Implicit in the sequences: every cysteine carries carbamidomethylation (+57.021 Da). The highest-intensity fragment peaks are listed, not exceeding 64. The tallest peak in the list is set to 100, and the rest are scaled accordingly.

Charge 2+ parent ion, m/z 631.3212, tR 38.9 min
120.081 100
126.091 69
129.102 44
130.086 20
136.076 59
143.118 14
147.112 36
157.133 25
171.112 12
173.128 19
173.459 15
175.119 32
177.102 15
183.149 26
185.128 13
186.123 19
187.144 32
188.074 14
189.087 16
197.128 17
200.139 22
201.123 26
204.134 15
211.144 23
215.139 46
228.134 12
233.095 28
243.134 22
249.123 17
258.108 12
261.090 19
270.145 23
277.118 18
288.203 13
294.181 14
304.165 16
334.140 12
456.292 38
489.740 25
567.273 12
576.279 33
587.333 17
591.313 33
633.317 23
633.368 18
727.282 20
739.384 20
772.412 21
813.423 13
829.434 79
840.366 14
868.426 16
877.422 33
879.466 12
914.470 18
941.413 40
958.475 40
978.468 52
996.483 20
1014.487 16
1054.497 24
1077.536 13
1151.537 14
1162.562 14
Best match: VGFEGGQMPLAR
Reliability: near certain
PTMs: none
Formula: C55H88N16O16S
Theoretical neutral mass: 1260.6285 Da
Backbone bonds with an ion: 7 of 11
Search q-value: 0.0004
Measured neutral mass: 1260.628 Da
Explained peaks:
120.081 100 imm F
126.091 69 n/a
129.102 44 a2
130.086 20 n/a
136.076 59 n/a
143.118 14 n/a
147.112 36 n/a
157.133 25 n/a
171.112 12 n/a
173.128 19 n/a
173.459 15 n/a
175.119 32 y1
177.102 15 n/a
183.149 26 n/a
185.128 13 n/a
186.123 19 n/a
187.144 32 n/a
188.074 14 n/a
189.087 16 n/a
197.128 17 n/a
200.139 22 n/a
201.123 26 n/a
204.134 15 n/a
211.144 23 n/a
215.139 46 n/a
228.134 12 n/a
233.095 28 n/a
243.134 22 n/a
249.123 17 n/a
258.108 12 n/a
261.090 19 n/a
270.145 23 n/a
277.118 18 n/a
288.203 13 n/a
294.181 14 n/a
304.165 16 b3
334.140 12 int(GFE)
456.292 38 y4
489.740 25 n/a
567.273 12 n/a
576.279 33 n/a
587.333 17 y5
591.313 33 n/a
633.317 23 n/a
633.368 18 n/a
727.282 20 n/a
739.384 20 n/a
772.412 21 y7
813.423 13 n/a
829.434 79 y8
840.366 14 n/a
868.426 16 n/a
877.422 33 n/a
879.466 12 n/a
914.470 18 n/a
941.413 40 n/a
958.475 40 y9
978.468 52 n/a
996.483 20 n/a
1014.487 16 n/a
1054.497 24 n/a
1077.536 13 n/a
1151.537 14 n/a
1162.562 14 y11

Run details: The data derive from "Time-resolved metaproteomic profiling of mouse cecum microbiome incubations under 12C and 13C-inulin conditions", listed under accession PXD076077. Digestion protease: trypsin. Fragmentation: HCD; instrument: Orbitrap Fusion.